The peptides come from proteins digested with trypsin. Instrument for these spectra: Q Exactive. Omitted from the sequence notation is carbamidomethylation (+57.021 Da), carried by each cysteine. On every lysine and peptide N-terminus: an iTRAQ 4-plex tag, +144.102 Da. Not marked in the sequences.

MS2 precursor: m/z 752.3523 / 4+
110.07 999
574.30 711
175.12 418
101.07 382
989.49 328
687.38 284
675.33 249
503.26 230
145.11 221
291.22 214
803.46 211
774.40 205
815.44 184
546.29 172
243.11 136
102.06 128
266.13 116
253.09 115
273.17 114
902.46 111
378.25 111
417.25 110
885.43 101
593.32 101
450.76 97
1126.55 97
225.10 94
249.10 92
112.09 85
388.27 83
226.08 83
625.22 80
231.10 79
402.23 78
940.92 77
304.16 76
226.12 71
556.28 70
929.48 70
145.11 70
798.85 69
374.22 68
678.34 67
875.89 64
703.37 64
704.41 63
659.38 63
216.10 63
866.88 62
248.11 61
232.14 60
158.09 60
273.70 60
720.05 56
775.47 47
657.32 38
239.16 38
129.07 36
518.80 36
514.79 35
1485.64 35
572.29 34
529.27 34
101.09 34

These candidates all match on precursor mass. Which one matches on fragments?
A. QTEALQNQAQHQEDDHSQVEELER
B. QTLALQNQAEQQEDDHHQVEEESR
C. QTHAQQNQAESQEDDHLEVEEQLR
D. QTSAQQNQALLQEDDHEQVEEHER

Answer: A
Matched b and y ions: 19 for A, 3 for B, 4 for C and 5 for D.

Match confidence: very strong
Ions assigned: 175.12 y1+ | 304.16 y2+ | 417.25 y3+ | 546.29 y4+ | 675.33 y5+ | 774.40 y6+ | 902.46 y7+ | 989.49 y8+ | 1126.55 y9+ | 1485.64 y12+ | 875.89 y14++ | 273.17 b1+ | 374.22 b2+ | 503.26 b3+ | 574.30 b4+ | 687.38 b5+ | 815.44 b6+ | 929.48 b7+ | 940.92 b15++ | 158.09 y1-NH3+ | 657.32 y5-H2O+ | 885.43 y7-NH3+ | 798.85 y13-NH3++ | 866.88 y14-H2O++ | 556.28 b4-H2O+ | 659.38 a5+ | 216.10 internal-SQ | 225.10 internal-HS | 231.10 internal-TE | 243.11 internal-QN | 253.09 internal-DH | 266.13 internal-QH | 101.07 Imm-Q | 102.06 Imm-E | 110.07 Imm-H | 112.09 Imm-R-NH3 | 145.11 intact tag